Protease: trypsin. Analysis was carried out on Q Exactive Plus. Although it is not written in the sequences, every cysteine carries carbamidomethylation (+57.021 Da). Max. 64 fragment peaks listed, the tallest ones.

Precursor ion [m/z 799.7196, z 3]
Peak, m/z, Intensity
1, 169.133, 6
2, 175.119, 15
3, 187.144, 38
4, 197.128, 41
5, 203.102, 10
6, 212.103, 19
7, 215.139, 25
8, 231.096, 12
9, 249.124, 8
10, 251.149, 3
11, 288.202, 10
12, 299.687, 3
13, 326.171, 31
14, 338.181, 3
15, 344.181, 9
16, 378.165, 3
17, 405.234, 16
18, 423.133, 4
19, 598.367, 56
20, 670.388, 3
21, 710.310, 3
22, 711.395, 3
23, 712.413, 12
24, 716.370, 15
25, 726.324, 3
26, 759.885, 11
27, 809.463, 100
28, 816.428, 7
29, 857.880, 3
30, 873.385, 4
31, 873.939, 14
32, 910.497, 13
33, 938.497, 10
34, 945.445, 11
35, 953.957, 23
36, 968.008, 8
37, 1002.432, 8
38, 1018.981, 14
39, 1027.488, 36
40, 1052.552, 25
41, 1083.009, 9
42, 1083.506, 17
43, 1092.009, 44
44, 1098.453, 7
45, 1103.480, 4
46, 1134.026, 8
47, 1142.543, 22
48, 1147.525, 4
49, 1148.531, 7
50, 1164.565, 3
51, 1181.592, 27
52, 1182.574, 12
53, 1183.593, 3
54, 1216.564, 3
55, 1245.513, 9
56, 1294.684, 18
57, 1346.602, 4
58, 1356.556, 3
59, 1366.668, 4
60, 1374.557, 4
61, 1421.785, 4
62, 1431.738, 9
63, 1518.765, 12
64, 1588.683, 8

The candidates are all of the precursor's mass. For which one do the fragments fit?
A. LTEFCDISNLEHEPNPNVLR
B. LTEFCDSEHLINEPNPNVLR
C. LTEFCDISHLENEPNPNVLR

It is C, LTEFCDISHLENEPNPNVLR. b and y ions matched: 21 for A, 18 for B and 26 for C.

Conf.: confident
Interpreted peaks:
y1	175.119
a2	187.144
b2-H2O	197.128
internal TE-CO	203.102
internal PN	212.103
b2	215.139
internal TE	231.096
internal HL	251.149
y2	288.202
y5 2+	299.687
b3-H2O	326.171
internal ISH	338.181
b3	344.181
internal TEF	378.165
y7 2+	405.234
internal FCD	423.133
y5	598.367
y6	712.413
y12 2+	716.370
y13 2+	759.885
y7	809.463
y14 2+	816.428
y15 2+	873.939
y8	938.497
y16-NH3 2+	945.445
y16 2+	953.957
y17-NH3 2+	1018.981
y17 2+	1027.488
y9	1052.552
y18-H2O 2+	1083.009
y18-NH3 2+	1083.506
y18 2+	1092.009
b9	1103.480
y19-NH3 2+	1134.026
y19 2+	1142.543
y10-NH3	1164.565
y10	1181.592
b10	1216.564
y11	1294.684
y12	1431.738
y13	1518.765
b13	1588.683